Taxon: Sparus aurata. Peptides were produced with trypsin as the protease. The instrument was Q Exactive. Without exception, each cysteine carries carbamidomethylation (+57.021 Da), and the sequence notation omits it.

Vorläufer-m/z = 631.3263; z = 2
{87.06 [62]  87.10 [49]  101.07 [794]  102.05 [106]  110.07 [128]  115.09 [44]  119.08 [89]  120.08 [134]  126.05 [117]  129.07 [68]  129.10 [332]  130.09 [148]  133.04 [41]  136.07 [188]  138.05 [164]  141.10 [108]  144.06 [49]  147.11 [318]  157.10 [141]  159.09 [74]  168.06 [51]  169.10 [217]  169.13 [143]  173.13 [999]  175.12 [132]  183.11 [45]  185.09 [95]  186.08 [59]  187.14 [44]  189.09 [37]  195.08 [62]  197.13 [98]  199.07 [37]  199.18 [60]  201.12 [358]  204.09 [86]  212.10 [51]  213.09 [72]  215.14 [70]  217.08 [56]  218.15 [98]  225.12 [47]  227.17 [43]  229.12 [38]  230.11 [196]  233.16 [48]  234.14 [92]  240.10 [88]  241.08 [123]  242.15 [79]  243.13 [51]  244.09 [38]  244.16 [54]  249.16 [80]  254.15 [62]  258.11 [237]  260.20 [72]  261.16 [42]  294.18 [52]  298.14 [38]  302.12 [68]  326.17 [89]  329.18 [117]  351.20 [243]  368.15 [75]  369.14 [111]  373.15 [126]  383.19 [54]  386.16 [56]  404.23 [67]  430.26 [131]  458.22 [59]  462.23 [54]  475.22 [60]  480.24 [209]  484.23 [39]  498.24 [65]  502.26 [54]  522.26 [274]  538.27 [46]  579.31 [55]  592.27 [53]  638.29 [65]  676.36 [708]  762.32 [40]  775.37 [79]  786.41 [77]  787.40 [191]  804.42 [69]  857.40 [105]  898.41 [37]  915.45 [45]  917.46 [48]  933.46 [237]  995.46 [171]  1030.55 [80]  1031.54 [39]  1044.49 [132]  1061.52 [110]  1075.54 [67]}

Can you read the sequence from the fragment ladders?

The neutral mass is 1260.638 Da for the 2+ precursor at m/z 631.3263.

Series: y; read from: C-terminus; start: water plus a proton (19.018):
y1 147.11: +128.09 = K
y2 294.18: +147.07 = F
y3 351.20: +57.02 = G
y4 480.24: +129.04 = E
y5 579.31: +99.07 = V
y6 676.36: +97.05 = P
y7 804.42: +128.06 = Q
y8 933.46: +129.04 = E
y9 1061.52: +128.06 = Q
From the final y ion to the full peptide (MH+): 200.13 = a mass that would fit L/I + S, or T + V

The b series is read from the N-terminus and starts from a proton (1.007):
b2 201.12: +200.11 = a mass that would fit L/I + S, or T + V
b3 329.18: +128.06 = Q
b4 458.22: +129.04 = E

Combined: (200.11 Da)QEQPVEGFK. These steps give only the mass of each gap.

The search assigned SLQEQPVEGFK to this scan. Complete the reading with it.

SL weighs 200.116, for the gap of 200.11.
The peptide's calculated mass is 1260.635 Da.

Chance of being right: 99%
Peak assignments: 101.07: imm Q | 102.05: imm E | 120.08: imm F | 129.10: y1-H2O | 130.09: y1-NH3 | 147.11: y1 | 173.13: a2 | 183.11: b2-H2O | 201.12: b2 | 294.18: y2 | 326.17: internal PVE | 329.18: b3 | 351.20: y3 | 368.15: internal QEQ-H2O | 383.19: internal PVEG | 386.16: internal QEQ | 458.22: b4 | 462.23: y4-H2O | 480.24: y4 | 522.26: y9-H2O++ | 579.31: y5 | 676.36: y6 | 786.41: y7-H2O | 787.40: y7-NH3 | 804.42: y7 | 915.45: y8-H2O | 933.46: y8 | 1044.49: y9-NH3 | 1061.52: y9